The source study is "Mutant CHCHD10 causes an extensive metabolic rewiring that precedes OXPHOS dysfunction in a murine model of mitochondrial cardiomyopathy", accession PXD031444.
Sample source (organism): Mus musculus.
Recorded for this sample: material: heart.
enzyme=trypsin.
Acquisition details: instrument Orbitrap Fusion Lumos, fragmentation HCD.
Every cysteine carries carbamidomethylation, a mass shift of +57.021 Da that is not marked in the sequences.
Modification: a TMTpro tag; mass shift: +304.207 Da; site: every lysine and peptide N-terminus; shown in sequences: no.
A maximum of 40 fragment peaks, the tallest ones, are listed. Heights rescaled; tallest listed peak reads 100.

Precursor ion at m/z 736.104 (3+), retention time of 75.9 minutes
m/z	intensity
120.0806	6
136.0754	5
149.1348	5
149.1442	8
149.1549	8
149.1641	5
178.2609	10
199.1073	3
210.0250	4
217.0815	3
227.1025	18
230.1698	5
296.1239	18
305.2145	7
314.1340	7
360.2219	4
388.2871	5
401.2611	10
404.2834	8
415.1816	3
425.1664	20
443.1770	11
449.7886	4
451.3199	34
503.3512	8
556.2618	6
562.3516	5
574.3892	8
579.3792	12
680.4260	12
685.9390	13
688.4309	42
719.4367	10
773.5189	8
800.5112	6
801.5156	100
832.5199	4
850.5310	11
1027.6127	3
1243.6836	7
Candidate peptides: {"VVANLPESELLGTQK": "confident, 99%"}
Modifications: only the fixed ones
Theoretical neutral mass: 2205.2866 Da
Matched intensity: 75%
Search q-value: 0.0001
Species: Mus musculus
Order not fixed by the main ion series: P6-E7, S8-E9, L11-G12
Fragment ions:
801.52: b5
688.43: b4
451.32: y1
227.10: internal PE
296.12: internal PES-18
680.43: y3
579.38: y2
850.53: y5
443.18: internal PESE
719.44: y4-18
503.35: b2
574.39: b3
404.28: b1
773.52: a5
305.21: whole tag
314.13: internal PES
1243.68: b9
556.26: internal PESEL
562.35: y2-17
832.52: y5-18
360.22: y4-18^2
1027.61: b7
199.11: internal PE-28
217.08: internal ES